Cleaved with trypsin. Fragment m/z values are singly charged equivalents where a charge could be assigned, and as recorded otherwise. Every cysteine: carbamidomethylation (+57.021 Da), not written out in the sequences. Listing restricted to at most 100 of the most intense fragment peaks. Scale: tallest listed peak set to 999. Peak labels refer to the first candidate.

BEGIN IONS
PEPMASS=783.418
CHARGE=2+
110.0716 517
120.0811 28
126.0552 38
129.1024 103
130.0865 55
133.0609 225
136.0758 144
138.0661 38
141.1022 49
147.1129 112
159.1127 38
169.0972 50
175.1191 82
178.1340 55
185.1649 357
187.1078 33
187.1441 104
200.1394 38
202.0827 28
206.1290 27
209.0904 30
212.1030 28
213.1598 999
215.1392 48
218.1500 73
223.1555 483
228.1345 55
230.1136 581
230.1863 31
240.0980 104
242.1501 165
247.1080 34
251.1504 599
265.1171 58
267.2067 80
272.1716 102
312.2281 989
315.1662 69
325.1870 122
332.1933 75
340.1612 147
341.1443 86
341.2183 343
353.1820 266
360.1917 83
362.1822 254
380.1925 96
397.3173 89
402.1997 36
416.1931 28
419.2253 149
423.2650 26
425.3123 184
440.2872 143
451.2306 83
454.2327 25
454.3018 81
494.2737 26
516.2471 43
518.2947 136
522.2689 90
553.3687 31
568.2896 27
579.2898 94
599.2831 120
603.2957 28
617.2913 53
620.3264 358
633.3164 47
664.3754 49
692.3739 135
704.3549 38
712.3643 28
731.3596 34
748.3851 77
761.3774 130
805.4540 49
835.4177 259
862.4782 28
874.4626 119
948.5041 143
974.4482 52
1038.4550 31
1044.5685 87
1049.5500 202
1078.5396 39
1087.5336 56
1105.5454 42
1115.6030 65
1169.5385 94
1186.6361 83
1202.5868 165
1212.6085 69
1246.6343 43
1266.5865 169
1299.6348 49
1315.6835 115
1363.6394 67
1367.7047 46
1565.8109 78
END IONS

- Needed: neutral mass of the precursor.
  The value is 1564.821 Da, the product of (m/z − 1.00728) and 2.

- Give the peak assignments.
  b2 (251.1504); imm. H (110.0716); a2 (223.1555); internal GILG (341.2183); b3-H2O (362.1822); internal AGI (242.1501); y4 (419.2253); y5 (518.2947); b7 (692.3739); y8 (761.3774); y9 (874.4626); y14 (1315.6835); y1 (147.1129); y1-H2O (129.1024); b3 (380.1925); b6 (579.2898); b5 (522.2689); y11 (1044.5685); y13 (1186.6361); b4 (451.2306); y3 (332.1933); y2 (218.1500); y3-NH3 (315.1662); y12 (1115.6030); y1-NH3 (130.0865); b8 (805.4540); a7 (664.3754); y6 (633.3164); y7 (704.3549); y2-H2O (200.1394); y4-NH3 (402.1997); b9 (862.4782); y10++ (494.2737)

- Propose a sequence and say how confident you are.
  HLEAAGILGADVSNAK [99%]

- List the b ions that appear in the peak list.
  b2, b3, b4, b5, b6, b7, b8 and b9.

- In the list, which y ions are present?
  y1, y2, y3, y4, y5, y6, y7, y8, y9, y10, y11, y12, y13 and y14.